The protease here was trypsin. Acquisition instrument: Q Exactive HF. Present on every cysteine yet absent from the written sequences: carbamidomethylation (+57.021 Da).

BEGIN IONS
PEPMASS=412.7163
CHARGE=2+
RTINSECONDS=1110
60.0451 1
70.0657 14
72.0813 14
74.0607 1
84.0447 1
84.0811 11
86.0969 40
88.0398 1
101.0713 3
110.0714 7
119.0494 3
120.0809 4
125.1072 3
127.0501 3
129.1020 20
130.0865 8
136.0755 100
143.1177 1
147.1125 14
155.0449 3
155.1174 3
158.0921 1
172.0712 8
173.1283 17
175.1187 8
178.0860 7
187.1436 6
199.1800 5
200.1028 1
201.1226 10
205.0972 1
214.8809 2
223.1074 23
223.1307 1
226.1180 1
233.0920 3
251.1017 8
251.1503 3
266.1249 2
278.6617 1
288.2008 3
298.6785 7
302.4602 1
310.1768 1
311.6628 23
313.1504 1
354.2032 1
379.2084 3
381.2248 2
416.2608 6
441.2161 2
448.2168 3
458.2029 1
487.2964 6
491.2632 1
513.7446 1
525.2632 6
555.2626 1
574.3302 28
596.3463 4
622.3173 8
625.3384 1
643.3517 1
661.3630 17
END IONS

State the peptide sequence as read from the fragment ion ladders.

With m/z 412.7163 and charge 2+, the precursor has a neutral mass of 823.418 Da.

y-ion series, C-terminus onward, starting at 19.018 (water plus a proton):
y1 175.1187: +156.1009 = R
y2 288.2008: +113.0821 = L/I
y3 416.2608: +128.0600 = Q
y4 487.2964: +71.0356 = A
y5 574.3302: +87.0338 = S
y6 661.3630: +87.0328 = S
Mass difference, last y ion to MH+: 163.06 = Y

Matched peptide: YSSAQLR. Calculated mass: 823.419 Da. The steps do not tell L from I, so the letters chosen there are not shown by the ladders.

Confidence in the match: 99%
Interpreted peaks: S immonium (60.0451) | Q-NH3 immonium (84.0447) | L/I immonium (86.0969) | Q immonium (101.0713) | Y immonium (136.0755) | y1-NH3 (158.0921) | y1 (175.1187) | int AQ (200.1028) | a2 (223.1074) | b2-H2O (233.0920) | b2 (251.1017) | y5-H2O++ (278.6617) | y2 (288.2008) | y3 (416.2608) | y4 (487.2964) | y5 (574.3302) | y6-H2O (643.3517) | y6 (661.3630)